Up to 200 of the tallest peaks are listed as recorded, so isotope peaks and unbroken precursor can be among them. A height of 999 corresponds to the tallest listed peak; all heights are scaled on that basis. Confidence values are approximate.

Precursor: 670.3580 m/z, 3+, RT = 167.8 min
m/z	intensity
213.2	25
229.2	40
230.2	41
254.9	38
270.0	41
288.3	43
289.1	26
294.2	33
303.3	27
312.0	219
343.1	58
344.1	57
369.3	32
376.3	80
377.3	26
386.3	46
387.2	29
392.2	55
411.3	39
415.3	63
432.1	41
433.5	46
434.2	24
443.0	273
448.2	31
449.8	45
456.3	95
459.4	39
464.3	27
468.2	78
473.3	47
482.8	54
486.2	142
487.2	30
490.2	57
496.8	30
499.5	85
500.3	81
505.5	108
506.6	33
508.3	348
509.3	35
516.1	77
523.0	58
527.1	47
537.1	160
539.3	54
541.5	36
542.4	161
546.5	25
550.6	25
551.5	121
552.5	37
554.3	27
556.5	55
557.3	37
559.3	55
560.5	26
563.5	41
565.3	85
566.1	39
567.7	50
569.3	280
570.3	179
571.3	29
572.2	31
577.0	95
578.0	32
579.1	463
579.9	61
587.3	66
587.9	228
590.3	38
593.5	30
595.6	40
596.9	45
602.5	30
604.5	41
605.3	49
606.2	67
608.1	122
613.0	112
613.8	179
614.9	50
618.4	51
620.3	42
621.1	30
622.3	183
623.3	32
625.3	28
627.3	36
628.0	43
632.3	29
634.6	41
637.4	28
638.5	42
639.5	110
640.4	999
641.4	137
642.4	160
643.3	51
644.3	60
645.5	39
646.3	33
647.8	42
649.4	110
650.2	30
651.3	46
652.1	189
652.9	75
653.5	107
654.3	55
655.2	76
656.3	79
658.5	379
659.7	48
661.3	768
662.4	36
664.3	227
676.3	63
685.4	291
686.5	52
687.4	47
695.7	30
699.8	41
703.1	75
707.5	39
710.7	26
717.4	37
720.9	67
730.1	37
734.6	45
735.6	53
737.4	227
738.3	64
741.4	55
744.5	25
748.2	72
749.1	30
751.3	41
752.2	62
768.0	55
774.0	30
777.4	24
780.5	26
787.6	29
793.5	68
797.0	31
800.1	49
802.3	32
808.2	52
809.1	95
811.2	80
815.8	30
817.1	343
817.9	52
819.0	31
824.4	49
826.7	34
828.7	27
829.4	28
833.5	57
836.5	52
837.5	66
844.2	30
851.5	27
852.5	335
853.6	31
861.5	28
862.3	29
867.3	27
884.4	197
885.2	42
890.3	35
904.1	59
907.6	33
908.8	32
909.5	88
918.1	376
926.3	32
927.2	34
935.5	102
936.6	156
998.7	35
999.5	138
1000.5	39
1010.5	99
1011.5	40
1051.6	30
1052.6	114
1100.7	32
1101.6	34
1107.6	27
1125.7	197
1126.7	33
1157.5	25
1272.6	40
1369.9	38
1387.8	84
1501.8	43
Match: [TMT6plex]-LLLAPDGTDFDNPVHR
Confidence: confident, 99%
Modifications: a TMT 6/10/11-plex tag on the N-terminus; Formula: C87[13C]4H142N23[15N]O27; Precursor mass error: -2.9 ppm; Bond coverage: 12 of 15; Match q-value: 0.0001; Species: Rattus norvegicus; Cleavage: one end was not made by the enzyme
Ion assignments:
411.3	y3
508.3	y4
622.3	y5
884.4	y7
443.0	y7^2+
999.5	y8
500.3	y8^2+
1157.5	y10
579.1	y10^2+
1272.6	y11
456.3	b2
569.3	b3
640.4	b4
852.5	b6
909.5	b7
1010.5	b8
1125.7	b9
1387.8	b11
1501.8	b12
918.1	b15^2+
312.0	y2 or y5^2+
685.4	y12^2+ or b11-H2O^2+
737.4	y6 or b5
664.3	precursor-H2O^3+
509.3	y4 iso1
623.3	y5 iso1
641.4	b4 iso1
853.6	b6 iso1
885.2	y7 iso1
1000.5	y8 iso1
1011.5	b8 iso1
1126.7	b9 iso1

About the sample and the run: The sample derives from Rattus norvegicus. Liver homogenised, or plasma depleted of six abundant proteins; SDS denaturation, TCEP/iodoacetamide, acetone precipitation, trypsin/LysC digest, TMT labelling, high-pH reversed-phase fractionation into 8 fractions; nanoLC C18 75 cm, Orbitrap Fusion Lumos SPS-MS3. Sample conditions: strain: Han Wistar (RjHan:WI); time: 12 weeks on diet; diet: CDAA and CSAA animals mixed in one TMT plex. Cleavage enzyme: trypsin. MS2 spectra: CID, acquired on Orbitrap Fusion Lumos. MS2 resolution: low (0.5 m/z tolerance).